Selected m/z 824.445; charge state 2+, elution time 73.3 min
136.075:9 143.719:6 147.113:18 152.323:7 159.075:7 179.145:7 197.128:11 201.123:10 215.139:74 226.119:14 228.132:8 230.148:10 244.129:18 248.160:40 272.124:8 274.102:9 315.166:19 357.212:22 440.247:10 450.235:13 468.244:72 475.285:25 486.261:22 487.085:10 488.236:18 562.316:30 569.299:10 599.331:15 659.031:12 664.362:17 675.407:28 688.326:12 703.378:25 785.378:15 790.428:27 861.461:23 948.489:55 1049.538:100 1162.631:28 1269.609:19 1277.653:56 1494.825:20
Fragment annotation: {"y10": 1049.54, "a2": 215.14, "b4-H2O": 468.24, "y12": 1277.65, "y9": 948.49, "y2": 248.16, "y5": 562.32, "y11": 1162.63, "y6": 675.41, "y7": 790.43, "y4": 475.29, "y13 2+": 703.38, "y8": 861.46, "b4": 486.26, "int. IKD": 357.21, "int. LSN": 315.17, "b12-H2O": 1269.61, "int. KD": 244.13, "y1": 147.11, "b5": 599.33, "int. LS": 201.12, "y2-H2O": 230.15, "int. SAD": 274.10, "int. NL": 228.13, "int. SA": 159.08}
Candidate: EIKDLTSADLSNLTK (0.99)
Modifications: none; Calculated mass: 1646.8727 Da; Share of listed intensity explained: 79%; Cleavages seen: 12 of 14; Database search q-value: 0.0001

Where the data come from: Experimental condition: organism: Cuerna striata; material: spermatostyles (pooled from several males); extract: SDS-PAGE gel slice, in-gel tryptic digest; fraction: gel slice 3. The protein sample was treated with trypsin for digestion. MS/MS acquired on Orbitrap Fusion Lumos.